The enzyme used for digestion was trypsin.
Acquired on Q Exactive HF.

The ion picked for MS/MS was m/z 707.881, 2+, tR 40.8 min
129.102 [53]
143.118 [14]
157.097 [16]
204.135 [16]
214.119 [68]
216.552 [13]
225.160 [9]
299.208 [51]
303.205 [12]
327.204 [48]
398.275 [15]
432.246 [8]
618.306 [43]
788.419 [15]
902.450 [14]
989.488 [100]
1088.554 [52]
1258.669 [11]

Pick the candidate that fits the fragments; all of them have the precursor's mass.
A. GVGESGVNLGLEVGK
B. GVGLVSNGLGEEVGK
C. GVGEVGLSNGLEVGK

B, i.e. GVGLVSNGLGEEVGK.

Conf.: very high, 99%
Peak labels:
ion	m/z
y2	204.135
y3	303.205
y4	432.246
y6	618.306
y8	788.419
y9	902.450
y10	989.488
y11	1088.554
y13	1258.669
b2	157.097
b3	214.119
b4	327.204
a2	129.102
a4	299.208